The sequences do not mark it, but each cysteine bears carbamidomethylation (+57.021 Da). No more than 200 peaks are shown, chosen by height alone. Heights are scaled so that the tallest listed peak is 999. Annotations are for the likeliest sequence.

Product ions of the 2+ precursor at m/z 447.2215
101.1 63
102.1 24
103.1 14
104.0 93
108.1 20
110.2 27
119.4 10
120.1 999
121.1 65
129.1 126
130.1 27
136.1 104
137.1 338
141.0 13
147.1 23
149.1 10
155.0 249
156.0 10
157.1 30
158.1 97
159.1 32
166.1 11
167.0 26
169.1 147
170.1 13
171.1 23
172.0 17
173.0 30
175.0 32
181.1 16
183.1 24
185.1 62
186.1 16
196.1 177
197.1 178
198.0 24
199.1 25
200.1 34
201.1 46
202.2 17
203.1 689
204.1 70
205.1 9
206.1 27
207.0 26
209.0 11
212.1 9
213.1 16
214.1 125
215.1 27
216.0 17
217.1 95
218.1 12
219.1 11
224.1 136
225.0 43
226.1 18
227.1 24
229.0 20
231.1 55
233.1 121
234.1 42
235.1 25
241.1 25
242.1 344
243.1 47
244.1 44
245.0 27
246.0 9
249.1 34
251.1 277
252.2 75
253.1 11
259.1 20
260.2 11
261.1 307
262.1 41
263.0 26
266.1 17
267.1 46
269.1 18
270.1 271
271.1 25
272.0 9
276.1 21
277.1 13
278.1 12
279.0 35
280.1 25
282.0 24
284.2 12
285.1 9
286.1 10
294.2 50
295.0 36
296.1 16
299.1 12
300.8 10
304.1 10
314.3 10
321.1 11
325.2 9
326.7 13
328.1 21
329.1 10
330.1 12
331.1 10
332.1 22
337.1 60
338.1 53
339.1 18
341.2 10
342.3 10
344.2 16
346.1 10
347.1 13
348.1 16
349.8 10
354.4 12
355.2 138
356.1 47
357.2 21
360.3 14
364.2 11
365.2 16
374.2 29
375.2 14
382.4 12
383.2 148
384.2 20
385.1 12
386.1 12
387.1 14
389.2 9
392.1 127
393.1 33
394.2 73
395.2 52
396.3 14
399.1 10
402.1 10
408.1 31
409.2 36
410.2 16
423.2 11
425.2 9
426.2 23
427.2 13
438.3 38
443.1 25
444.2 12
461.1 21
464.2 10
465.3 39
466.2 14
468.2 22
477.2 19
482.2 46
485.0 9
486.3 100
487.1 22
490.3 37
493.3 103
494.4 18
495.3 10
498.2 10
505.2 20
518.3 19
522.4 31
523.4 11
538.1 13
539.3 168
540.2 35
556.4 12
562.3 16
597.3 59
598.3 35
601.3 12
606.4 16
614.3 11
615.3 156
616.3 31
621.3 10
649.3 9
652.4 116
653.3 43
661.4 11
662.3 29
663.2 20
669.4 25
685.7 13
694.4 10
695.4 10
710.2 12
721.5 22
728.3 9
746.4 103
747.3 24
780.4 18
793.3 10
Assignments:
155.0: y1
242.1: y2
355.2: y3
486.3: y4
615.3: y5
746.4: y6
279.0: b2
408.1: b3
539.3: b4
652.4: b5
137.1: y1-H2O
224.1: y2-H2O
468.2: y4-H2O
597.3: y5-H2O
261.1: b2-H2O
251.1: a2
104.0: imm. M
356.1: y3 13C
487.1: y4 13C
540.2: b4 13C
616.3: y5 13C
653.3: b5 13C
747.3: y6 13C
Best hit: FMEMLSK[+8.0142] [99%]
Molecular formula: C33[13C]6H64N6[15N]2O11S2 | Precursor error: +0.7 ppm

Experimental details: Organism of origin: Homo sapiens. These spectra were measured on Orbitrap Fusion. Expect fragment mass errors of up to 0.5 m/z.